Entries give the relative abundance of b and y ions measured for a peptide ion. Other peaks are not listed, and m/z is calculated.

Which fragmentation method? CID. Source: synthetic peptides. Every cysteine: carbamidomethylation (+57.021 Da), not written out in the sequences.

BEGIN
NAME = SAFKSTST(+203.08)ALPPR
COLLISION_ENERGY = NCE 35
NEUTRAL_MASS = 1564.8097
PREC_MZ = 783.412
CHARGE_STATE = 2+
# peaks
272.172(30) y2
306.145(30) b3
369.224(1000) y3
434.240(120) b4
482.309(130) y4
507.243(10) b8²⁺
521.272(110) b5
523.280(20) y8²⁺
553.346(100) y5
622.320(70) b6
630.843(60) y10²⁺
647.830(30) b11²⁺
696.356(70) b12²⁺
704.378(130) y11²⁺
709.352(50) b7
739.896(140) y12²⁺
857.473(50) y6
944.505(90) y7
1045.552(90) y8
1132.584(390) y9
1197.600(110) b10
1260.679(40) y10
1391.705(30) b12
1407.748(10) y11
END

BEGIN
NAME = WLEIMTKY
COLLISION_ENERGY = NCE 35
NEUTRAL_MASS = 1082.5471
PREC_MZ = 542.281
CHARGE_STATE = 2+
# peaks
182.081(230) y1
300.171(350) b2
310.176(120) y2
411.224(140) y3
429.213(310) b3
449.241(10) y7²⁺
451.744(180) b7²⁺
655.348(280) y5
673.338(100) b5
774.385(160) b6
784.391(1000) y6
897.475(70) y7
902.480(410) b7
END

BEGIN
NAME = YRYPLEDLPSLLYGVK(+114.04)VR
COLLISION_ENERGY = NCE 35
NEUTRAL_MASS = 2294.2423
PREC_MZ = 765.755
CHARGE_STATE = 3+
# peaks
274.187(60) y2
320.172(20) b2
411.711(30) b6²⁺
418.243(100) y6²⁺
469.224(30) b7²⁺
474.785(40) y7²⁺
483.235(20) b3
516.325(310) y3
525.766(80) b8²⁺
531.327(20) y8²⁺
574.293(70) b9²⁺
580.288(10) b4
615.394(250) y4
617.809(80) b10²⁺
623.369(240) y10²⁺
672.415(1000) y5
674.351(510) b11²⁺
679.911(40) y11²⁺
693.372(40) b5
730.893(430) b12²⁺
737.425(40) y12²⁺
801.946(10) y13²⁺
812.424(190) b13²⁺
822.414(50) b6
835.478(820) y6
840.935(190) b14²⁺
890.469(180) b15²⁺
907.015(20) y15²⁺
937.441(120) b7
948.562(270) y7
988.546(20) y16²⁺
1011.538(180) b16²⁺
1050.526(300) b8
1061.647(210) y8
1148.679(50) y9
1234.610(30) b10
1245.731(80) y10
1347.694(60) b11
1460.778(50) b12
1623.842(20) b13
END

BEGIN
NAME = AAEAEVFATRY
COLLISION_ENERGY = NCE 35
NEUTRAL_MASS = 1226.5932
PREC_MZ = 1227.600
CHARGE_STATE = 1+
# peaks
439.230(20) y3
472.204(40) b5
510.267(30) y4
571.272(60) b6
657.336(50) y5
718.341(60) b7
756.404(520) y6
789.378(50) b8
885.446(30) y7
890.425(20) b9
956.484(1000) y8
1046.526(310) b10
1085.526(70) y9
1156.563(30) y10
END

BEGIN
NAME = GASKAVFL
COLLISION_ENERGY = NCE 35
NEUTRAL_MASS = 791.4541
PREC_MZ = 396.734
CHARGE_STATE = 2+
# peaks
129.066(70) b2
132.102(290) y1
216.098(30) b3
279.170(610) y2
331.187(100) b7²⁺
332.705(40) y6²⁺
344.193(30) b4
368.224(30) y7²⁺
378.239(160) y3
415.230(40) b5
449.276(40) y4
514.298(650) b6
577.371(40) y5
661.367(1000) b7
664.403(490) y6
END

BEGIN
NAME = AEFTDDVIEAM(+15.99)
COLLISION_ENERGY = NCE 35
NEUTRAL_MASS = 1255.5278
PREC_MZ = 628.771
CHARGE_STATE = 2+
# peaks
201.087(10) b2
237.090(110) y2
348.155(240) b3
366.133(210) y3
449.203(30) b4
479.217(1000) y4
564.230(110) b5
578.285(100) y5
679.257(110) b6
693.312(60) y6
778.325(920) b7
808.339(60) y7
891.409(560) b8
909.387(50) y8
1020.452(230) b9
1056.455(20) y9
1091.489(140) b10
END

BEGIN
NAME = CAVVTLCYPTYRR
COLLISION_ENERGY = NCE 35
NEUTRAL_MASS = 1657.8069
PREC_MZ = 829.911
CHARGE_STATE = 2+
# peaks
331.143(1000) b3
428.227(147) y6²⁺
430.212(147) b4
494.283(59) y3
508.243(59) y7²⁺
531.260(88) b5
564.785(206) y8²⁺
595.331(59) y4
615.308(265) y9²⁺
644.344(59) b6
664.843(382) y10²⁺
692.384(323) y5
714.377(294) y11²⁺
742.855(59) b12²⁺
749.895(206) y12²⁺
804.374(177) b7
855.447(177) y6
967.438(59) b8
1015.478(235) y7
1128.562(147) y8
1229.609(177) y9
1328.601(88) b11
1484.703(471) b12
END

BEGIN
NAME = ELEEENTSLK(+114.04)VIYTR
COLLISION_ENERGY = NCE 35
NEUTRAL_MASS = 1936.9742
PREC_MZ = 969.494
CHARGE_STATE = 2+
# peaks
276.167(40) y2
372.177(30) b3
439.230(1000) y3
501.219(30) b4
552.314(930) y4
597.846(20) y9²⁺
630.262(50) b5
651.382(920) y5
654.867(30) y10²⁺
719.388(80) y11²⁺
744.305(40) b6
750.383(10) b12²⁺
783.910(80) y12²⁺
831.915(20) b13²⁺
845.352(70) b7
848.431(50) y13²⁺
893.520(780) y6
932.384(70) b8
1006.604(310) y7
1045.468(90) b9
1093.636(680) y8
1194.684(390) y9
1287.606(130) b10
1308.727(400) y10
1386.675(140) b11
1437.770(180) y11
1499.759(240) b12
1566.812(70) y12
1662.822(60) b13
1695.855(20) y13
1763.870(30) b14
END

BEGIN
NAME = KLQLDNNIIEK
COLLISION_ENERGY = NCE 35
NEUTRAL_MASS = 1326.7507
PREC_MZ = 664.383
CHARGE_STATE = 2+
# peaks
242.186(200) b2
276.155(240) y2
356.703(30) b6²⁺
370.245(130) b3
389.239(410) y3
413.725(30) b7²⁺
470.267(90) b8²⁺
483.329(160) b4
502.324(70) y4
543.793(30) y9²⁺
591.330(30) b10²⁺
598.356(630) b5
600.335(130) y10²⁺
616.366(90) y5
712.399(60) b6
730.409(920) y6
826.442(240) b7
845.436(750) y7
939.526(730) b8
958.520(920) y8
1052.610(1000) b9
1086.579(720) y9
1181.652(550) b10
1199.663(780) y10
END

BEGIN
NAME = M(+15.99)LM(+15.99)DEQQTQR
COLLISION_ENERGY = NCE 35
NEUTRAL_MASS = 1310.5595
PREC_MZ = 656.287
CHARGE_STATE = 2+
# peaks
261.127(296) b2
303.178(259) y2
404.225(1000) y3
408.162(333) b3
523.189(333) b4
526.227(407) y8²⁺
532.284(815) y4
582.769(148) y9²⁺
660.342(74) y5
780.290(296) b6
789.385(370) y6
904.412(1000) y7
908.349(481) b7
1009.396(185) b8
1051.447(852) y8
1137.455(259) b9
END

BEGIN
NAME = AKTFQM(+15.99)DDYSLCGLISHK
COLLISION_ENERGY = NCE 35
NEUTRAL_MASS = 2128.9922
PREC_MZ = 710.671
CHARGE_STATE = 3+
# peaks
224.631(16) b4²⁺
284.172(143) y2
288.661(32) b5²⁺
301.187(79) b3
327.700(48) y6²⁺
362.178(95) b6²⁺
371.204(270) y3
407.716(206) y7²⁺
419.692(143) b7²⁺
448.255(159) b4
464.258(111) y8²⁺
477.205(48) b8²⁺
484.288(254) y4
507.774(476) y9²⁺
576.314(159) b5
589.305(206) y10²⁺
597.372(191) y5
602.253(175) b10²⁺
646.819(397) y11²⁺
654.393(937) y6
658.795(206) b11²⁺
704.332(397) y12²⁺
738.810(79) b12²⁺
767.321(95) b13²⁺
777.850(159) y13²⁺
814.424(1000) y7
823.863(413) b14²⁺
838.376(444) b7
841.879(191) y14²⁺
880.405(127) b15²⁺
915.413(413) y15²⁺
923.921(381) b16²⁺
927.508(349) y8
953.403(302) b8
965.937(952) y16²⁺
992.451(381) b17²⁺
1014.540(222) y9
1116.467(159) b9
1177.603(48) y10
1203.499(159) b10
1292.630(48) y11
1316.583(111) b11
1407.657(16) y12
END